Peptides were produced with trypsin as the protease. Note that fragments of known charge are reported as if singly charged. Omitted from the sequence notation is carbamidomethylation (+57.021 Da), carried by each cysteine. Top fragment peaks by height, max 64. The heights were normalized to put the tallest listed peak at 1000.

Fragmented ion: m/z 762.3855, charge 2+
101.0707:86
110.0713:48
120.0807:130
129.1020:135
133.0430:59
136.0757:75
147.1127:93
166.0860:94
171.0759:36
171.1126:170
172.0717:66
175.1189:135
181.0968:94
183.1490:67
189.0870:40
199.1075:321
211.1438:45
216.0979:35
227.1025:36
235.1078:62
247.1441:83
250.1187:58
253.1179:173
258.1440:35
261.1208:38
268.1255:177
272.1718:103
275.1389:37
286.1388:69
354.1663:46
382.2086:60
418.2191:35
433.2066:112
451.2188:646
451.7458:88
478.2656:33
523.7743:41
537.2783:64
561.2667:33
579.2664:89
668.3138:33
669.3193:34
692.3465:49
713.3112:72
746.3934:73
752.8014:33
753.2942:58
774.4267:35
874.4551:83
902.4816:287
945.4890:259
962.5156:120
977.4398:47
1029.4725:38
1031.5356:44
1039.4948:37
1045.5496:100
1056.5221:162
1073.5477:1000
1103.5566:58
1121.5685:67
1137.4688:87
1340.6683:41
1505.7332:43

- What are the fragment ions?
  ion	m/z
y1	166.0860
y2	253.1179
y3	354.1663
y4	451.2188
y9	1029.4725
b2	172.0717
b4	382.2086
b7	746.3934
b8	874.4551
b9	945.4890
b10	1073.5477
b10++	537.2783
y2-H2O	235.1078
y4-H2O	433.2066
y5-H2O	561.2667
b5-NH3	478.2656
b10-NH3	1056.5221
b13-H2O	1340.6683
a10	1045.5496
internal-TS-H2O	171.0759
internal-PT-CO	171.1126
internal-PT-H2O	181.0968
internal-PL-CO	183.1490
internal-TS	189.0870
internal-PT	199.1075
internal-PL	211.1438
internal-PTS	286.1388
Imm-Q	101.0707
Imm-H	110.0713
Imm-F	120.0807

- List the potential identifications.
  GNPLLNHQAQPTSF
Match confidence: high

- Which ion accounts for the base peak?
  At m/z 1073.5477 the ion is b10, which denotes the first 10 residues (GNPLLNHQAQ), charge 1+.